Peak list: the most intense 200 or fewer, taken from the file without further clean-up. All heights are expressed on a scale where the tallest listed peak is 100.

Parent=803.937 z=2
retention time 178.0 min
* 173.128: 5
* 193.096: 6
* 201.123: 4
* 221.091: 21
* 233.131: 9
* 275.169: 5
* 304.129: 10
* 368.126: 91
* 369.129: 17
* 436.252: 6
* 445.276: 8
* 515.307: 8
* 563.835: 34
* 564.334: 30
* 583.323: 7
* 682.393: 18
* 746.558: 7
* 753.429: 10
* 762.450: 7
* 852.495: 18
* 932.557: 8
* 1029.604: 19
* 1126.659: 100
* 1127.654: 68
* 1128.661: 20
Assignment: GYM[+15.9949]IPPGLAFVAVGAK
Est. probability: 0.99
Other candidates: -
Observed mass: 1605.859 Da
What each peak is: 275.169: y3 | 445.276: y5 | 762.450: y8 | 932.557: y10 | 1029.604: y11 | 515.307: y11²⁺ | 1126.659: y12 | 563.835: y12²⁺ | 221.091: b2 | 368.126: b3 | 201.123: y2-NH3 | 304.129: b3-CH4SO | 193.096: a2 | 436.252: PPGLA internal | 583.323: PPGLAF internal | 369.129: b3+i | 564.334: y12²⁺+i | 1127.654: y12+i | 1128.661: y12+2i

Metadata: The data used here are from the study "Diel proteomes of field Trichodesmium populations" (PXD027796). Hand-picked colonies rinsed in filtered seawater, collected on 0.2 µm filters and flash frozen; SDS protein extraction, tube-gel trypsin digestion; 4 h C18 nanoLC gradient on a Q Exactive HF, MS1 m/z 380-1280, data-dependent acquisition. Sample conditions: organism: Trichodesmium; material: colonies of mixed morphology; setting: open ocean surface, subtropical Atlantic; extract: SDS protein extract, tryptic digest. enzyme=trypsin. Spectra from Q Exactive HF.